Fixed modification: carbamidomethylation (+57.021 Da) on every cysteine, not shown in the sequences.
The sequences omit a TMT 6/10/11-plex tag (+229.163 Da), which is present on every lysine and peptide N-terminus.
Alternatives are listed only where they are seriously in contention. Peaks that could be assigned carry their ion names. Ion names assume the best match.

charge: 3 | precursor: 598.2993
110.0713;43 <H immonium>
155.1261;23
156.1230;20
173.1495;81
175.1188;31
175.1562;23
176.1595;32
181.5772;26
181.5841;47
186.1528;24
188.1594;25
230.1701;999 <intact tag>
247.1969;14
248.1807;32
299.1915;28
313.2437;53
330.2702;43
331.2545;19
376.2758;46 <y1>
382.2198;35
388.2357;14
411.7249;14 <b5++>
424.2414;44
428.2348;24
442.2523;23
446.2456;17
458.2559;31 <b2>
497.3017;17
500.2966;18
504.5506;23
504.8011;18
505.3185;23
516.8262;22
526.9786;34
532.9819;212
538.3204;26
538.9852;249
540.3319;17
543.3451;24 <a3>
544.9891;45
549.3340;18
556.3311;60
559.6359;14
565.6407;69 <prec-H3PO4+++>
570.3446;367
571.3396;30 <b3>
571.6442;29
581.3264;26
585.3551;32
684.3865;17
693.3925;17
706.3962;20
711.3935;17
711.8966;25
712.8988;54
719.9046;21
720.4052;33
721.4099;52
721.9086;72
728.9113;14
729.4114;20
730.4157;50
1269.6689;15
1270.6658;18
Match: NNLHNENAS(ph)NK (prob. 80%)
Measured neutral mass: 1791.876 Da

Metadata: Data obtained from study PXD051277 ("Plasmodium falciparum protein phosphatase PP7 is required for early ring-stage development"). Organism: Plasmodium falciparum 3D7. Experimental condition: strain: 3D7 DiCre PP7-HA:loxP; material: schizonts (saponin-lysed parasite pellet); medium: RPMI 1640 with Albumax II in human erythrocytes; extract: SMOAC phosphopeptide enrichment, basic reversed-phase fractionation; tmt channels: vehicle (DMSO) vs rapamycin-induced PP7 disruption, 5 each; fraction: fraction 4. The proteins underwent trypsin digestion. Fragmentation by HCD; spectra measured on Orbitrap Eclipse.